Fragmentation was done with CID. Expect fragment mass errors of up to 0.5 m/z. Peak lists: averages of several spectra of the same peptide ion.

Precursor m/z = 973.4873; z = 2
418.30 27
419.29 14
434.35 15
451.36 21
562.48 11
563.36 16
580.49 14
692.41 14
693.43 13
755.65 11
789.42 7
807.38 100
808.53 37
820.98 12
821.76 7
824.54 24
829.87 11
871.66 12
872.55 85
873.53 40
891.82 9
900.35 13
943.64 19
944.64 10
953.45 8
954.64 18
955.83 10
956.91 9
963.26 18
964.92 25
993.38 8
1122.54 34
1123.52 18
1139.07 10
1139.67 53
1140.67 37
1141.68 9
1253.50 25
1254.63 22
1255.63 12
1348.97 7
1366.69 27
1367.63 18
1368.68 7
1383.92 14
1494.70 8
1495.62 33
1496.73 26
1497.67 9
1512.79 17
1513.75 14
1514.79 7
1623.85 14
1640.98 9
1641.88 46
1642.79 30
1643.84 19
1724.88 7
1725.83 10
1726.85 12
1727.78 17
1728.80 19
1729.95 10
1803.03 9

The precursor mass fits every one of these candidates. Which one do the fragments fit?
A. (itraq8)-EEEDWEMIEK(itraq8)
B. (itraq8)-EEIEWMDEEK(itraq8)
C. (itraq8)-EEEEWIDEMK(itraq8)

(A)
Matched b and y ions by option: 17 for A, 13 for B and 9 for C.

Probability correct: 0.99
Matched peaks: b1 or y1-NH3 at 434.35, y1 at 451.36, y2-H2O at 562.48, b2 at 563.36, y2 at 580.49, b3 at 692.41, b4-H2O at 789.42, b4 at 807.38, b4 isotope at 808.53, y4 at 824.54, y5 at 953.45, b5 at 993.38, b6 at 1122.54, b6 isotope at 1123.52, y6 at 1139.67, y6 isotope at 1140.67, b7 at 1253.50, y7 at 1254.63, y7 isotope at 1255.63, b8 at 1366.69, b8 isotope at 1367.63, y9-H2O at 1494.70, b9 at 1495.62, b9 isotope at 1496.73, y9 at 1512.79, y9 isotope at 1513.75